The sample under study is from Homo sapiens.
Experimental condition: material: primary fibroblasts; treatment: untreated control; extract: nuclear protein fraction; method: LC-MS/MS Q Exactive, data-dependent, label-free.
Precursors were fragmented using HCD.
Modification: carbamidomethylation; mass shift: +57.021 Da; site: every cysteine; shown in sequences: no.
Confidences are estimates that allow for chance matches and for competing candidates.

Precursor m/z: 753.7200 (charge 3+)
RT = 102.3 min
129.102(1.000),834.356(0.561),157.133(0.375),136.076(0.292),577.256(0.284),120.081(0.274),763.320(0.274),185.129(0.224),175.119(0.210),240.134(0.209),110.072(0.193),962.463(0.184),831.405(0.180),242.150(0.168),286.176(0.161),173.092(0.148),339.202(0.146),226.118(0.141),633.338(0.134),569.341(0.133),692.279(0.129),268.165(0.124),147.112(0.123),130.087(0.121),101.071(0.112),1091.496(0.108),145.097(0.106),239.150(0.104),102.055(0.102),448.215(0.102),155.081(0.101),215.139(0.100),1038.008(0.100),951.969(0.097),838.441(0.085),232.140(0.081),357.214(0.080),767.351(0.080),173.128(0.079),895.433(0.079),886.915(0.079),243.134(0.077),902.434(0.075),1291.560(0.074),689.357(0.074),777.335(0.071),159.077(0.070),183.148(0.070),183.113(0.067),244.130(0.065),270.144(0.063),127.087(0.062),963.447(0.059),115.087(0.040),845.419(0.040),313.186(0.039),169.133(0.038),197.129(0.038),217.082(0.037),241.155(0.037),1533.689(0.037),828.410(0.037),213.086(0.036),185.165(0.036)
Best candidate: LATALQKLEEAEKAADESERG
Chance of being right: 0.99
Mods: none | Theoretical neutral mass: 2258.1390 Da | Share of listed intensity explained: 55% | Bond coverage: 15 of 20 | Measured neutral mass: 2258.138 Da
Identified fragments:
ion	m/z
immonium Q	101.071
immonium E	102.055
int AT-CO	145.097
int AT-H2O	155.081
a2	157.133
int AT	173.092
b2	185.129
int LE-CO	215.139
int ES	217.082
int ATA-H2O	226.118
y2	232.140
int LQ	242.150
int LE	243.134
int ATA	244.130
b3-H2O	268.165
b3	286.176
int ALQ	313.186
b4-H2O	339.202
b4	357.214
y4	448.215
y5	577.256
y6	692.279
y7	763.320
y14^2+	767.351
y15^2+	831.405
y8	834.356
y16-NH3^2+	886.915
y16^2+	895.433
y17^2+	951.969
y9	962.463
y19^2+	1038.008
y10	1091.496
y12	1291.560
y14	1533.689